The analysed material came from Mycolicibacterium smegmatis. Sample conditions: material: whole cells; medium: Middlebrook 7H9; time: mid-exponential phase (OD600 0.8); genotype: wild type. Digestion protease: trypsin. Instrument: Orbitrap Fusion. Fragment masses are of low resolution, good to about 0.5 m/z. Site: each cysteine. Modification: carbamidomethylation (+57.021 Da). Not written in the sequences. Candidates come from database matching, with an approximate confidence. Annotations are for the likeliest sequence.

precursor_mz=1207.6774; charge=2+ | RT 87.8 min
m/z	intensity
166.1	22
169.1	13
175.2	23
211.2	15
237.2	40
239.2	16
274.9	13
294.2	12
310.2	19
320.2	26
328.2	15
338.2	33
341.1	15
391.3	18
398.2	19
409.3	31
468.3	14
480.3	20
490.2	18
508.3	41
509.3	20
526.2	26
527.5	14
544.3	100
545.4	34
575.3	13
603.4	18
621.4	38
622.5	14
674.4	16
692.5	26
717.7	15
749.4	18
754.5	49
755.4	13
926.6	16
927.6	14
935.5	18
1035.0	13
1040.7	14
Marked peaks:
- 237.2: b2
- 310.2: a3
- 320.2: b3-H2O
- 338.2: b3
- 391.3: b4-H2O
- 409.3: b4
- 480.3: a5
- 490.2: b5-H2O
- 508.3: b5
- 544.3: y5
- 545.4: y5 13C
- 603.4: b6-H2O
- 621.4: b6
- 622.5: b6 13C
- 674.4: b7-H2O
- 692.5: b7
- 749.4: b8
- 754.5: y7
- 755.4: y7 13C
- 926.6: y9
- 935.5: b10
Best hit: VHTAVLAGADPVIMLTAPIPATQK
Confidence: confident
Molecular formula: C109H184N28O31S | Calculated monoisotopic mass: 2413.3403 Da | Explained intensity: 66% | Cleavages seen: 11 of 23 | Protein: Acyl-CoA dehydrogenase (MSMEG_5199, A0R2Q7) | Protein positions: 268-291 | Protein's organism: Mycolicibacterium smegmatis | Order taken from the database: V1-H2, A9-D10, P11-L15, T16-A17, P18-I19, P20-K24